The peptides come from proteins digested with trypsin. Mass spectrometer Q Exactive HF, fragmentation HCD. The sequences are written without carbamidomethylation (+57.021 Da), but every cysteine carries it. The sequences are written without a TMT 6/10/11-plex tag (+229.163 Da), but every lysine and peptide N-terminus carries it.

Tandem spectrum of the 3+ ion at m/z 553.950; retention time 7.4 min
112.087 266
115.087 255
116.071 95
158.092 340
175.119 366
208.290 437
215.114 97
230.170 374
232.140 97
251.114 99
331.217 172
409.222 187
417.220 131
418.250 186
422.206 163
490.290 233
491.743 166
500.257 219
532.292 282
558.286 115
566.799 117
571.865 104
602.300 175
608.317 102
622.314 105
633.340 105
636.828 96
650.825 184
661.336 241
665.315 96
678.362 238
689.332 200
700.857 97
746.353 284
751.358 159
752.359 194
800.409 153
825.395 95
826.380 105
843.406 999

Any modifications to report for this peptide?
None to report.

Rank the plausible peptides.
TSNERPGSGQGQGR
Match confidence: 99%

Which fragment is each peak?
843.41 = y9, 230.17 = cleaved tag, 175.12 = y1, 158.09 = y1-NH3, 746.35 = y8, 532.29 = b3, 112.09 = R-NH3 immonium, 661.34 = b4, 500.26 = y10²⁺, 689.33 = y7, 409.22 = b5²⁺, 418.25 = b2, 650.83 = b11²⁺, 602.30 = y6, 331.22 = b1, 491.74 = y10-NH3²⁺, 422.21 = y9²⁺, 800.41 = b5-NH3, 417.22 = y4, 558.29 = b9²⁺, 826.38 = y9-NH3, 622.31 = b10²⁺, 633.34 = a4, 232.14 = y2, 215.11 = y2-NH3, 665.32 = y13²⁺, 825.40 = y9-H2O

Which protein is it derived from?
Smad nuclear-interacting protein 1 (SNIP1, Q8TAD8), residues 152 to 165.

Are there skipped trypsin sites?
None.